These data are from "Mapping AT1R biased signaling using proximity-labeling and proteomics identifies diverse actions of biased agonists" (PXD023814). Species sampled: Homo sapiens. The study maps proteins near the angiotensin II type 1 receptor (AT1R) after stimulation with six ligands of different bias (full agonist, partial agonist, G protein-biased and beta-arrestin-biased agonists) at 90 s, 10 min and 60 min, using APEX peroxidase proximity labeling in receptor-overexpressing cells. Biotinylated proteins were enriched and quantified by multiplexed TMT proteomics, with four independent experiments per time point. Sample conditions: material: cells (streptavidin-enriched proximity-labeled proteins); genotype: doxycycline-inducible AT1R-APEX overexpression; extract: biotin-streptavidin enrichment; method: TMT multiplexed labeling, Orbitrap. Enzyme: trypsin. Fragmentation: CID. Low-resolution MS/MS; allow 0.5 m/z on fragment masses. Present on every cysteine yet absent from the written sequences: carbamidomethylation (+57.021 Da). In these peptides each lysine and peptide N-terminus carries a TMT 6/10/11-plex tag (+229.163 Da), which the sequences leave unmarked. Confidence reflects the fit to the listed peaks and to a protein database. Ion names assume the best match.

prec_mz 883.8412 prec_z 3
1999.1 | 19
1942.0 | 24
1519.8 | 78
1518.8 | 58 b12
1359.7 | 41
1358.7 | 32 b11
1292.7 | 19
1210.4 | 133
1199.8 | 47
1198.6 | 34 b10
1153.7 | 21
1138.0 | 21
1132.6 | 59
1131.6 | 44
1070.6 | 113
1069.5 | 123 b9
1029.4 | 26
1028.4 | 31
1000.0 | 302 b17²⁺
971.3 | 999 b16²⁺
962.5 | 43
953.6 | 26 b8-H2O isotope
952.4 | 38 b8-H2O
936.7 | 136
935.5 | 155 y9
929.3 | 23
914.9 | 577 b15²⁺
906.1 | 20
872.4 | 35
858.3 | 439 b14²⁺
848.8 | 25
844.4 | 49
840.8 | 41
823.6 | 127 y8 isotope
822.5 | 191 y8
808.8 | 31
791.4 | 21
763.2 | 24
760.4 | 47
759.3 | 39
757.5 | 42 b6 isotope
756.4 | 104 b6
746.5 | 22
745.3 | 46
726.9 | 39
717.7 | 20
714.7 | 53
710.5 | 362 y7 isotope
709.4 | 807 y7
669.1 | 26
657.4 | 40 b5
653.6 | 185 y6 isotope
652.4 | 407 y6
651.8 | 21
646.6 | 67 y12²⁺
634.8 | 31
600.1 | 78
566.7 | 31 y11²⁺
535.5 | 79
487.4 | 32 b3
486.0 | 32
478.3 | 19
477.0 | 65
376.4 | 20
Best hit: SAVGLVTIVECCPVLLGPPLLGR
Estimated confidence: 0.99
Mods: only the fixed ones | Backbone bonds with an ion: 11 of 22 | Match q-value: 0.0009 | Organism: Homo sapiens | Specificity: one end was not made by the enzyme